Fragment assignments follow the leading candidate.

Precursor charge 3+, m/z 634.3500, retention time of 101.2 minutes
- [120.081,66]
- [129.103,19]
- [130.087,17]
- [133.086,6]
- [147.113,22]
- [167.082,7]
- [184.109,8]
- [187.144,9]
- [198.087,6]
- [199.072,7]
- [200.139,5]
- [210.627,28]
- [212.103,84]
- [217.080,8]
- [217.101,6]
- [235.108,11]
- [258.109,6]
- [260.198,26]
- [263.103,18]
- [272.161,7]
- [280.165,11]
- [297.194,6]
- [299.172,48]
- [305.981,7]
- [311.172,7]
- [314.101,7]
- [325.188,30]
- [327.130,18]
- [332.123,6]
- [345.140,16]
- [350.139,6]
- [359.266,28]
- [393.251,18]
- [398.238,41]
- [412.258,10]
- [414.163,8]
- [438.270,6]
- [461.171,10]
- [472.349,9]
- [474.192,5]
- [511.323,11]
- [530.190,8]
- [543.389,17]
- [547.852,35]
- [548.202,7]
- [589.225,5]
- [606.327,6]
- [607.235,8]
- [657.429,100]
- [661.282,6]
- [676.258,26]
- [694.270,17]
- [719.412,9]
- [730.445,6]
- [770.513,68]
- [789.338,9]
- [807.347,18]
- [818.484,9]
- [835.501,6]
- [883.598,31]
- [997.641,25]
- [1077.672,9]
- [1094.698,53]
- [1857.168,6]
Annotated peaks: y1 147.113, y2 260.198, y3 359.266, y4 472.349, y5 543.389, y6 657.429, y7 770.513, y8 883.598, y9 997.641, y10 1094.698, y10++ 547.852, b2 263.103, b3 350.139, b5 607.235, b6 694.270, b7 807.347, y1-H2O 129.103, y1-NH3 130.087, y10-NH3 1077.672, b3-H2O 332.123, b4-H2O 461.171, b5-H2O 589.225, b6-H2O 676.258, b7-H2O 789.338, a2 235.108, int. PN-CO 184.109, int. SE-H2O 199.072, int. PN 212.103, int. SE 217.080, int. EQ 258.109, int. LNA 299.172, int. LPN 325.188, int. SEQ-H2O 327.130, int. SEQ 345.140, int. NALV 398.238, int. LLNA 412.258, int. LPNL 438.270, immonium F 120.081
Rank 1: FDSEQSLPNLLNALVIK
Match confidence: very strong
Modified residues: none
Elemental formula: C86H141N21O27
Precursor mass error: -1.3 ppm
Share of listed intensity explained: 81%
Cleavages seen: 14 of 16
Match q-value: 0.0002
Protein: ATP synthase subunit beta (atpD, Q180W5)
Taxon: Clostridioides difficile
Neutral mass: 1900.028 Da

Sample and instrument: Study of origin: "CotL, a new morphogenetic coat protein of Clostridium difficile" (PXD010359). The sample under study is from Clostridioides difficile 630. Sample conditions: strain: 630; material: spores; extract: total spore proteins, urea 8 M. Enzymatic digestion was performed using trypsin. Spectra were recorded on Q Exactive HF using HCD fragmentation.